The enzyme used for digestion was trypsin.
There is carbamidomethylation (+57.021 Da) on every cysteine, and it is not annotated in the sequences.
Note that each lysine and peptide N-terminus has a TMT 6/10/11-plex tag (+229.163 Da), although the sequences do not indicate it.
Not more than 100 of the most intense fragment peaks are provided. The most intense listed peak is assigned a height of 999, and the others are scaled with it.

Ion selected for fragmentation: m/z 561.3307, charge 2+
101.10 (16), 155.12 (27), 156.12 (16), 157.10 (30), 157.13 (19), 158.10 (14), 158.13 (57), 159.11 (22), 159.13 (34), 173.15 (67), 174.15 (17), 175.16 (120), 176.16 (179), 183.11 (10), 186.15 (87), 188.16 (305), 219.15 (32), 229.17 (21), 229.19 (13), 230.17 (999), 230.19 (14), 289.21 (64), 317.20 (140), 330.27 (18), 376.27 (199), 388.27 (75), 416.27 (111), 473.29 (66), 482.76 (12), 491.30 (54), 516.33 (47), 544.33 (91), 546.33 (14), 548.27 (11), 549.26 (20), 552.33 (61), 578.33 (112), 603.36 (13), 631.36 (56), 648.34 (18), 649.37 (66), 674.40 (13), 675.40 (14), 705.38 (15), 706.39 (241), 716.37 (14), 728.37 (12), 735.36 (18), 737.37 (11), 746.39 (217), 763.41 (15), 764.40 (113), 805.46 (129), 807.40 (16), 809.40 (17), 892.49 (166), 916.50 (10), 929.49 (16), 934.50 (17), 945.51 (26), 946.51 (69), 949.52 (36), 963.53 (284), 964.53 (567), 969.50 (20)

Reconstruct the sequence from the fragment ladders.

Since the precursor at m/z 561.3307 has charge 2+, its neutral mass is 1120.647 Da.

y series, reading in from the C-terminus, initial value water plus a proton (19.018):
y1 376.27: +357.25 = K(+229.16)
y2 491.30: +115.03 = D
y3 578.33: +87.03 = S
y4 649.37: +71.04 = A
y5 706.39: +57.02 = G
y6 805.46: +99.07 = V
Delta (MH+ - last y): 316.19 = S with the terminal +229.16

b series, read from the N-terminus, beginning at a proton (1.007):
b1 317.20: +316.19 = S with the terminal +229.16
b2 416.27: +99.07 = V
b3 473.29: +57.02 = G
b4 544.33: +71.04 = A
b5 631.36: +87.03 = S
b6 746.39: +115.03 = D
Step from the last b ion to MH+ less water: 357.25 = K(+229.16)

SVGASDK matches; calculated mass 1120.649 Da.

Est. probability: 99%
Fragment annotation: 230.17 is whole tag; 289.21 is a1; 317.20 is b1; 376.27 is y1; 388.27 is a2; 416.27 is b2; 473.29 is b3; 491.30 is y2; 516.33 is a4; 544.33 is b4; 552.33 is precursor-H2O++; 578.33 is y3; 603.36 is a5; 631.36 is b5; 649.37 is y4; 706.39 is y5; 728.37 is b6-H2O; 746.39 is b6; 805.46 is y6